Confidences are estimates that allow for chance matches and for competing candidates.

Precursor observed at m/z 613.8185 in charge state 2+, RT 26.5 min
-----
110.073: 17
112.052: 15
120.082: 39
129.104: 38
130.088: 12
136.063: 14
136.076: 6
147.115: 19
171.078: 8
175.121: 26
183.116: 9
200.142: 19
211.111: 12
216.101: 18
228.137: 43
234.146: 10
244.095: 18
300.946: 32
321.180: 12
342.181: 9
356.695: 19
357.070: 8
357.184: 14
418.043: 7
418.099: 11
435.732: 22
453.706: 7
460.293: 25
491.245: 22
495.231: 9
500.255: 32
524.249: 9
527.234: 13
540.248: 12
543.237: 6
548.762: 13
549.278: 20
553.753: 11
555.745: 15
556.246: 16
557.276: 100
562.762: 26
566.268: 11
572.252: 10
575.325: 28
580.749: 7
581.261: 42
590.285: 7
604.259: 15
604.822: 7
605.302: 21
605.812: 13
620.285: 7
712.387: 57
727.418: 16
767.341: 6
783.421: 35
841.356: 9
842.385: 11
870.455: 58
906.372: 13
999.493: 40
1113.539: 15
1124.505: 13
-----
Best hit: INESAHDATLR
Confidence: secure, 99%
Chemical formula: C50H83N17O19
Error: +14.1 ppm
Matched intensity: 53%
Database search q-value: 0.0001
Measured neutral mass: 1225.622 Da
Order not shown by the fragments: A8-L10
Marked peaks: y1 175.121, y4 460.293, y5 575.325, y6 712.387, y6^2 356.695, y7 783.421, y8 870.455, y8^2 435.732, y9 999.493, y9^2 500.255, y10 1113.539, y10^2 557.276, b2 228.137, b3 357.184, b7 767.341, y9-H2O^2 491.245, y10-NH3^2 548.762, b2-NH3 211.111, a2 200.142, precursor-NH3^2 605.302, int. NE-CO 216.101, int. NE 244.095, imm. H 110.073

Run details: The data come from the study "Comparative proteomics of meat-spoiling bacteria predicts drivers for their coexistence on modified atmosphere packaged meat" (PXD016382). Sample conditions: material: bacterial cells; medium: meat simulation medium; time: exponential growth phase. Digestion protease: trypsin. These are HCD spectra acquired on Q Exactive HF-X.